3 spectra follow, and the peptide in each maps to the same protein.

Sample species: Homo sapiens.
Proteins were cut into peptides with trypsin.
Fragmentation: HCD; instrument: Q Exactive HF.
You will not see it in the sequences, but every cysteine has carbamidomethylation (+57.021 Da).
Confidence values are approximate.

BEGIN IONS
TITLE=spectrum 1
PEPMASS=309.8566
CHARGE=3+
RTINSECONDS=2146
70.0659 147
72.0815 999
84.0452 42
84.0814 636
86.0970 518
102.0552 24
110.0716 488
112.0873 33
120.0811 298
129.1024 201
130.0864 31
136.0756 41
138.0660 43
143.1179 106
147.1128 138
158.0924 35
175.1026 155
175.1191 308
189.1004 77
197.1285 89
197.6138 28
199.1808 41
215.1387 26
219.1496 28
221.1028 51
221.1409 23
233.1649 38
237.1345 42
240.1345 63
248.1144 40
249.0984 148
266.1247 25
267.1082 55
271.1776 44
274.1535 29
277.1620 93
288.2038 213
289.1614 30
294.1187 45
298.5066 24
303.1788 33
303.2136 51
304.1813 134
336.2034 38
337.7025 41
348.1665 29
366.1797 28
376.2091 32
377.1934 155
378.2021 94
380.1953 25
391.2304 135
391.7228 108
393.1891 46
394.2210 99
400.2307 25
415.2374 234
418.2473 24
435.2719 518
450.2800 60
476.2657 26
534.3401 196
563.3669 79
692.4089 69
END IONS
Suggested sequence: KQHVFLR (confident)
Peak annotations: immonium V = 72.08; immonium K-NH3 = 84.08; immonium L/I = 86.10; y3 = 435.27; immonium H = 110.07; y1 = 175.12; b2-H2O²⁺ = 120.08; y2 = 288.20; y4 = 534.34; b3-NH3 = 377.19; parent-NH3³⁺ = 304.18; y6-NH3²⁺ = 391.72; b3 = 394.22; b3-NH3²⁺ = 189.10; b2-NH3 = 240.13; y2-NH3 = 271.18; immonium Q-NH3 = 84.05; int. HV = 237.13; y5²⁺ = 336.20; y1-NH3 = 158.09; immonium R-NH3 = 112.09; b3-H2O = 376.21; b3²⁺ = 197.61; b4-NH3 = 476.27; int. QH = 266.12; y6²⁺ = 400.23; y3-NH3 = 418.25

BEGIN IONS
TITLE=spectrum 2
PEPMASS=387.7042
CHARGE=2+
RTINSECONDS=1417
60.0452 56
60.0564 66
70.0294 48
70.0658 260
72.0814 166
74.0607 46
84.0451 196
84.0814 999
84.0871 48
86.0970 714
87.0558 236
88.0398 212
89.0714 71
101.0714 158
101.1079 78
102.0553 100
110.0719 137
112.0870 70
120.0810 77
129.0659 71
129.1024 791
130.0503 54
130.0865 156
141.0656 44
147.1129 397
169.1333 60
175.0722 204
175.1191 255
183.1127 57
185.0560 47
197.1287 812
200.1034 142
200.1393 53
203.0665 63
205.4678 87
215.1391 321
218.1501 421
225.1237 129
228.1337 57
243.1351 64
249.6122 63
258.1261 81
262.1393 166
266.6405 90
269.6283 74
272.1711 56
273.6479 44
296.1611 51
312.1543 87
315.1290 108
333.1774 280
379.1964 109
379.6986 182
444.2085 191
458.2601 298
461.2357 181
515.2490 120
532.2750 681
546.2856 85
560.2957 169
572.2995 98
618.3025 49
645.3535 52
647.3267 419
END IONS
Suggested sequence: ELAQDAK (confident)
Peak annotations: immonium K-NH3 = 84.08; y1-H2O = 129.10; immonium L/I = 86.10; y5 = 532.28; y2 = 218.15; y1 = 147.11; a2 = 215.14; y3 = 333.18; immonium D = 88.04; immonium E-H2O = 84.05; y4-NH3 = 444.21; y4 = 461.24; immonium Q = 101.07; y1-NH3 = 130.09; b2-H2O = 225.12; y5-NH3 = 515.25; int. AQD = 315.13; a1 = 102.06; y5²⁺ = 266.64; y5-NH3²⁺ = 258.13; immonium K = 101.11; b2 = 243.14; y2-H2O = 200.14; y6 = 645.35; b3-H2O = 296.16

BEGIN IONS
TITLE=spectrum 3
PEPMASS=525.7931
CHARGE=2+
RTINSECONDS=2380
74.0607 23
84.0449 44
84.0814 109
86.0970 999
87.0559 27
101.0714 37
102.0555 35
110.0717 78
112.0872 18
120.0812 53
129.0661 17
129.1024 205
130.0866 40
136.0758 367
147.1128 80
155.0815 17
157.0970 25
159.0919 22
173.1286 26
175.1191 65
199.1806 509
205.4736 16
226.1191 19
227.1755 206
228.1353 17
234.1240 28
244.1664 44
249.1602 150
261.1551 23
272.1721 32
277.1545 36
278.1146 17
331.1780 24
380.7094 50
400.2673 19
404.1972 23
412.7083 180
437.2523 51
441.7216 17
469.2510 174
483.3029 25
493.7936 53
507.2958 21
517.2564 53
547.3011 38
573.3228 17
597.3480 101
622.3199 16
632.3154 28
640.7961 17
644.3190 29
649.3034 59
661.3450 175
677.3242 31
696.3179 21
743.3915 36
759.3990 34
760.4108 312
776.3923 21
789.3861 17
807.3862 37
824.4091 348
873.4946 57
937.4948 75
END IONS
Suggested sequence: ILYNM[+15.9949]RPK (confident)
Peak annotations: immonium L/I = 86.10; a2 = 199.18; immonium Y = 136.08; y6 = 824.41; y6-CH4SO = 760.41; b2 = 227.18; y1-H2O = 129.10; y6²⁺ = 412.71; y5 = 661.35; y7²⁺ = 469.25; int. LY-CO = 249.16; immonium K-NH3 = 84.08; y5-CH4SO = 597.35; y1 = 147.11; y7 = 937.49; y7-CH4SO = 873.49; parent-CH4SO²⁺ = 493.79; y7-CH4SO²⁺ = 437.25; y6-CH4SO²⁺ = 380.71; y2 = 244.17; y1-NH3 = 130.09; y4 = 547.30; y6-NH3 = 807.39; int. LY = 277.15; y5-NH3 = 644.32; immonium N = 87.06; y4-CH4SO = 483.30; y5²⁺ = 331.18; y6-NH3²⁺ = 404.20; y3 = 400.27; immonium R-NH3 = 112.09; int. YN = 278.11

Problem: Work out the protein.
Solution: Inositol 1,4,5-trisphosphate-gated calcium channel ITPR1 (ITPR1, Q14643).